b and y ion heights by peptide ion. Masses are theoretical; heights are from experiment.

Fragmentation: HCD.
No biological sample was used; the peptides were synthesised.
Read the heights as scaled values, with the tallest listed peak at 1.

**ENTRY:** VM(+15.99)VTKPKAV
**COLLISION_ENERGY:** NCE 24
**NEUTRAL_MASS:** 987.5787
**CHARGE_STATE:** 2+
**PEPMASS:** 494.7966
(118.086 | 0.03) <y1>
(189.123 | 0.14) <y2>
(247.111 | 0.59) <b2>
(346.180 | 0.21) <b3>
(371.745 | 0.03) <y7^2>
(400.739 | 0.21) <b7^2>
(414.271 | 0.21) <y4>
(436.257 | 0.50) <b8^2>
(445.262 | 0.67) <y8^2>
(447.227 | 0.09) <b4>
(542.366 | 0.09) <y5>
(575.322 | 0.04) <b5>
(643.414 | 0.39) <y6>
(742.482 | 1.00) <y7>
(800.470 | 0.16) <b7>
(871.507 | 0.02) <b8>
(889.518 | 0.09) <y8>
$$$$

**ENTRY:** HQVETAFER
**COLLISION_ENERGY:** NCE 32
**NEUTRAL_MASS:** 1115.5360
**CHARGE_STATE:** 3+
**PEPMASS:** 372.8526
(175.119 | 0.59) <y1>
(226.119 | 0.07) <y3^2>
(266.125 | 0.55) <b2>
(304.162 | 0.79) <y2>
(365.193 | 0.41) <b3>
(451.230 | 1.00) <y3>
(494.236 | 0.28) <b4>
(522.267 | 0.15) <y4>
$$$$

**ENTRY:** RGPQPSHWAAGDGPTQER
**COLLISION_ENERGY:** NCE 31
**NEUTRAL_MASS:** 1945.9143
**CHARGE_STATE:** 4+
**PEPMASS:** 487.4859
(175.119 | 0.32) <y1>
(214.130 | 0.06) <b2>
(220.124 | 0.10) <b4^2>
(304.162 | 0.29) <y2>
(315.664 | 0.51) <y5^2>
(316.160 | 0.14) <b8^3>
(344.175 | 0.08) <y6^2>
(380.696 | 0.38) <b7^2>
(430.199 | 0.06) <y8^2>
(432.220 | 0.85) <y3>
(439.241 | 0.38) <b4>
(472.225 | 0.09) <b14^3>
(473.736 | 0.75) <b8^2>
(509.254 | 0.89) <b9^2>
(533.268 | 1.00) <y4>
(544.773 | 0.46) <b10^2>
(573.284 | 0.39) <b11^2>
(623.326 | 0.35) <b6>
(630.321 | 0.34) <y5>
(630.797 | 0.73) <b12^2>
(659.308 | 0.81) <b13^2>
(687.342 | 0.14) <y6>
(760.385 | 0.48) <b7>
$$$$

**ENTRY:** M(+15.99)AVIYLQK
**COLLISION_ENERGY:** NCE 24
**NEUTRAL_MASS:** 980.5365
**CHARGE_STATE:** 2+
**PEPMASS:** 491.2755
(147.113 | 0.82) <y1>
(219.080 | 0.56) <b2>
(275.171 | 0.13) <y2>
(318.148 | 0.63) <b3>
(388.255 | 0.11) <y3>
(431.232 | 0.09) <b4>
(551.319 | 0.46) <y4>
(594.296 | 0.10) <b5>
(664.403 | 1.00) <y5>
(763.471 | 0.67) <y6>
$$$$

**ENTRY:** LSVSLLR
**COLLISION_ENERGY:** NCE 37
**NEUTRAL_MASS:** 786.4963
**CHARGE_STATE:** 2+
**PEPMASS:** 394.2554
(175.119 | 0.75) <y1>
(201.123 | 0.43) <b2>
(288.203 | 0.14) <y2>
(300.192 | 0.05) <b3>
(387.224 | 0.05) <b4>
(401.287 | 0.17) <y3>
(488.319 | 0.94) <y4>
(500.308 | 0.01) <b5>
(587.388 | 0.67) <y5>
(674.420 | 1.00) <y6>
$$$$

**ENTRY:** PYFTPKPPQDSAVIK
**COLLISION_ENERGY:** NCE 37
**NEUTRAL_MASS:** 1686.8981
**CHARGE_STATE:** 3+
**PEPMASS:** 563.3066
(147.113 | 0.58) <y1>
(260.197 | 0.30) <y2>
(261.123 | 0.58) <b2>
(408.192 | 0.16) <b3>
(429.240 | 0.19) <y8^2>
(477.766 | 1.00) <y9^2>
(509.239 | 0.10) <b4>
(517.334 | 0.11) <y5>
(541.814 | 0.05) <y10^2>
(586.293 | 0.04) <b10^2>
(590.340 | 0.09) <y11^2>
(632.361 | 0.10) <y6>
(640.864 | 0.08) <y12^2>
(714.398 | 0.04) <y13^2>
(734.387 | 0.04) <b6>
(760.420 | 0.06) <y7>
(795.930 | 0.05) <y14^2>
(857.473 | 0.32) <y8>
(954.525 | 0.99) <y9>
(1082.620 | 0.08) <y10>
(1179.673 | 0.09) <y11>
(1329.647 | 0.04) <b12>
$$$$

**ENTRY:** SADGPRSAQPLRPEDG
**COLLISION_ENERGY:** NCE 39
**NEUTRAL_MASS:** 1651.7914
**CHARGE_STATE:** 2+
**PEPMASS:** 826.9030
(159.076 | 0.09) <b2>
(191.066 | 0.01) <y2>
(274.103 | 0.03) <b3>
(320.109 | 0.02) <y3>
(331.125 | 0.01) <b4>
(417.162 | 0.19) <y4>
(435.707 | 0.03) <b9^2>
(484.233 | 0.02) <b10^2>
(573.263 | 0.05) <y5>
(584.279 | 0.05) <b6>
(613.318 | 0.02) <y11^2>
(618.826 | 0.14) <b12^2>
(661.844 | 0.10) <y12^2>
(671.311 | 0.01) <b7>
(690.355 | 1.00) <y13^2>
(731.873 | 0.04) <b14^2>
(742.348 | 0.06) <b8>
(747.868 | 0.01) <y14^2>
(783.387 | 0.28) <y15^2>
(783.400 | 0.28) <y7>
(789.387 | 0.15) <b15^2>
(870.406 | 0.23) <b9>
(911.458 | 0.06) <y8>
(982.495 | 0.10) <y9>
(1069.527 | 0.16) <y10>
(1080.543 | 0.03) <b11>
$$$$

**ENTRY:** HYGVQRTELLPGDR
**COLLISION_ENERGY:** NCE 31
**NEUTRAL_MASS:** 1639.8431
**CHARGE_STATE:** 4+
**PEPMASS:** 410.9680
(175.119 | 0.22) <y1>
(222.614 | 0.42) <y4^2>
(279.156 | 0.01) <y5^2>
(290.146 | 0.02) <y2>
(301.130 | 0.19) <b2>
(347.167 | 0.25) <y3>
(358.151 | 0.02) <b3>
(371.193 | 0.02) <b6^2>
(444.220 | 1.00) <y4>
(457.219 | 0.01) <b4>
(486.238 | 0.80) <b8^2>
(528.793 | 0.23) <y9^2>
(542.780 | 0.54) <b9^2>
(557.304 | 0.02) <y5>
(599.322 | 0.07) <b10^2>
(971.469 | 0.06) <b8>
(1084.553 | 0.02) <b9>
$$$$

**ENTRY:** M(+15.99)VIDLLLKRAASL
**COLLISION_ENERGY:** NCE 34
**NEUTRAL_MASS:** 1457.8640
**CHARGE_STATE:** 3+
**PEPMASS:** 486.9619
(132.102 | 0.30) <y1>
(219.134 | 0.20) <y2>
(247.111 | 0.14) <b2>
(290.171 | 0.02) <y3>
(323.206 | 0.11) <y6^2>
(360.195 | 0.07) <b3>
(379.748 | 0.24) <y7^2>
(436.290 | 0.40) <y8^2>
(475.222 | 0.10) <b4>
(492.832 | 0.63) <y9^2>
(517.309 | 0.35) <y5>
(550.345 | 0.95) <y10^2>
(588.306 | 0.04) <b5>
(606.887 | 1.00) <y11^2>
(645.404 | 0.83) <y6>
(656.422 | 0.21) <y12^2>
(758.488 | 0.86) <y7>
(871.572 | 0.30) <y8>
(984.656 | 0.07) <y9>
(1099.683 | 0.10) <y10>
$$$$

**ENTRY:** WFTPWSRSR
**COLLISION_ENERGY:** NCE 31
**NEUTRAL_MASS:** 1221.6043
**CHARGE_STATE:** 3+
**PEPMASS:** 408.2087
(175.119 | 0.08) <y1>
(253.146 | 0.03) <y4^2>
(262.151 | 0.04) <y2>
(334.155 | 0.01) <b2>
(346.185 | 0.06) <y5^2>
(394.712 | 1.00) <y6^2>
(445.236 | 0.51) <y7^2>
(505.284 | 0.05) <y4>
(518.770 | 0.85) <y8^2>
(524.754 | 0.01) <b8^2>
(691.363 | 0.05) <y5>
(788.416 | 0.14) <y6>
$$$$

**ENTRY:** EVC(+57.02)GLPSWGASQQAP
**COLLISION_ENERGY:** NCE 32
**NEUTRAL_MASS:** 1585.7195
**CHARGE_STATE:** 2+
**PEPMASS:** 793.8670
(116.071 | 1.00) <y1>
(187.108 | 0.53) <y2>
(229.118 | 0.12) <b2>
(389.149 | 0.15) <b3>
(446.170 | 0.43) <b4>
(559.254 | 0.46) <b5>
(929.419 | 0.15) <b8>
(986.440 | 0.09) <b9>
(1028.480 | 0.39) <y10>
(1057.477 | 0.08) <b10>
$$$$